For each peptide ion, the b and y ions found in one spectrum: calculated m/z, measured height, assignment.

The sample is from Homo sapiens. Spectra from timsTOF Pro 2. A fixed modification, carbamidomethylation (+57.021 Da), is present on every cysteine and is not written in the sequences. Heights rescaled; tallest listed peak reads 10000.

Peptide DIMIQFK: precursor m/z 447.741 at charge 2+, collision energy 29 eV
294.181 [5420] "y2"
360.159 [4790] "b3"
422.240 [6011] "y3"
535.324 [10000] "y4"
666.364 [7939] "y5"

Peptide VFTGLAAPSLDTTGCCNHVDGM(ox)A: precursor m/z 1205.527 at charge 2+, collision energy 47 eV
405.213 [2822] "b4"
508.207 [2612] "y5"
518.297 [3484] "b5"
589.334 [10000] "b6"
645.266 [3032] "y6"
660.372 [7837] "b7"
757.424 [2732] "b8"
844.456 [1982] "b9"
919.340 [4443] "y8"
1173.615 [1141] "b12"
1237.439 [1892] "y11"

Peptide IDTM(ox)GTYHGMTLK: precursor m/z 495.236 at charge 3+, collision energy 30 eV
330.166 [7114] "b3"
343.686 [6938] "y6 2+"
361.245 [3794] "y3"
425.218 [2156] "y7 2+"
492.285 [6982] "y4"
504.253 [9697] "y9 2+"
549.307 [5645] "y5"
577.770 [10000] "y10 2+"
628.294 [6206] "y11 2+"
669.297 [5347] "b12 2+"
685.808 [7197] "y12 2+"
686.365 [4785] "y6"
849.429 [7671] "y7"
950.476 [3665] "y8"
1007.498 [6465] "y9"
1154.533 [6597] "y10"
1224.502 [3062] "b11"

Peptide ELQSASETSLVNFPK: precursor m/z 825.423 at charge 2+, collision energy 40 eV
244.166 [10000] "y2"
458.225 [5234] "b4"
505.277 [6001] "y4"
529.262 [5469] "b5"
604.345 [7119] "y5"
616.294 [6646] "b6"
717.429 [8057] "y6"
804.461 [8472] "y7"
905.509 [2942] "y8"
1034.552 [6353] "y9"
1121.584 [6118] "y10"
1279.653 [4529] "y12"

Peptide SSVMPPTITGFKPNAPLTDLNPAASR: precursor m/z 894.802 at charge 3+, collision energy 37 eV
274.140 [8721] "b3"
405.180 [7334] "b4"
501.278 [8223] "y5"
502.233 [4944] "b5"
577.812 [8110] "y11 2+"
728.405 [5391] "y7"
813.421 [5498] "b16 2+"
843.432 [6611] "y8"
869.963 [8442] "b17 2+"
935.495 [5889] "y18 2+"
992.037 [6001] "y19 2+"
1091.087 [2722] "y21 2+"
1091.564 [5776] "b21 2+"
1139.613 [10000] "y22 2+"
1140.091 [7891] "b22 2+"
1154.616 [4390] "y11"

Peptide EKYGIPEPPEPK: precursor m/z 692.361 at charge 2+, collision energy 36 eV
258.145 [4214] "b2"
373.208 [4421] "y3"
421.208 [4587] "b3"
478.230 [5205] "b4"
567.314 [4504] "y5"
591.314 [10000] "b5"
696.356 [8223] "y6"
793.409 [10000] "y7"
817.409 [4546] "b7"
906.493 [5083] "y8"
963.515 [4214] "y9"
1126.578 [3718] "y10"
1140.557 [496] "b10"
1237.610 [868] "b11"

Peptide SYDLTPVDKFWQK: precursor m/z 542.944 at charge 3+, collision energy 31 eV
366.130 [5400] "b3"
461.251 [3540] "y3"
524.285 [10000] "y8 2+"
608.319 [3503] "y4"
631.351 [4014] "y10 2+"
688.864 [5034] "y11 2+"
851.441 [4817] "y6"
950.509 [3650] "y7"
1047.562 [2043] "y8"
1148.610 [4563] "y9"

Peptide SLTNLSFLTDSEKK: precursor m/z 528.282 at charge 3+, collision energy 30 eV
275.208 [5015] "y2"
491.282 [3384] "y4"
527.774 [6553] "y9 2+"
606.309 [3538] "y5"
616.330 [2983] "b6"
641.338 [10000] "y11 2+"
691.862 [4985] "y12 2+"
707.357 [3816] "y6"
820.441 [2031] "y7"
967.509 [3169] "y8"
1054.542 [308] "y9"
1167.626 [2922] "y10"

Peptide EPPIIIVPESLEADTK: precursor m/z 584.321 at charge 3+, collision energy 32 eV
434.225 [7769] "y4"
495.243 [10000] "y9 2+"
550.324 [5879] "b5"
563.267 [5151] "y5"
663.408 [5449] "b6"
676.351 [2661] "y6"
762.476 [3477] "b7"
763.383 [4636] "y7"
892.426 [6182] "y8"
989.479 [7295] "y9"
1201.631 [5620] "y11"

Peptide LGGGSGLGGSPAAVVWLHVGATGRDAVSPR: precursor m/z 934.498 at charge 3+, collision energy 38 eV
372.188 [5811] "b5"
542.293 [8271] "b7"
599.315 [5132] "b8"
922.494 [3508] "b21 2+"
1029.544 [5654] "y10"
1079.579 [6074] "b24 2+"
1130.601 [5391] "y23 2+"
1180.632 [10000] "b15"

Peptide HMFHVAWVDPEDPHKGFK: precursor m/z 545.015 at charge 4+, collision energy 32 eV
269.107 [2930] "b2"
277.121 [3757] "b4 2+"
351.203 [3120] "y3"
357.208 [3462] "y6 2+"
362.173 [4502] "b6 2+"
416.175 [4077] "b3"
455.213 [2399] "b7 2+"
479.243 [2208] "y8 2+"
479.298 [4797] "y4"
504.747 [3250] "b8 2+"
527.769 [3716] "y9 2+"
553.234 [5732] "b4"
562.261 [3525] "b9 2+"
616.357 [2908] "y5"
652.302 [3843] "b5"
713.409 [10000] "y6"
723.340 [4521] "b6"
828.436 [2378] "y7"
881.439 [2080] "y15 2+"
909.419 [1338] "b7"
1008.487 [2145] "b8"
1054.532 [2971] "y9"
1169.559 [2825] "y10"

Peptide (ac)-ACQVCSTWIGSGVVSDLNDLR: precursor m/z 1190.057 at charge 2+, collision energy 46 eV
501.213 [7036] "b4"
630.357 [8276] "y5"
745.384 [4070] "y6"
832.416 [7173] "y7"
931.484 [10000] "y8"
1631.839 [4966] "y15"

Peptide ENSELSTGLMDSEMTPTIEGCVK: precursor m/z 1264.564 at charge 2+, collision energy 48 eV
573.251 [7886] "b5"
592.276 [2847] "y5"
705.360 [6421] "y6"
761.331 [10000] "b7"
903.460 [4958] "y8"
931.437 [3171] "b9"
1264.536 [6748] "b12"
1264.591 [8618] "y11"

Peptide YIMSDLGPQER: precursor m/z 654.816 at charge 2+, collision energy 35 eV
277.155 [6479] "b2"
586.294 [7456] "y5"
610.254 [6064] "b5"
699.378 [3750] "y6"
723.338 [4954] "b6"
780.360 [4954] "b7"
814.405 [4121] "y7"
901.437 [4397] "y8"
1032.478 [10000] "y9"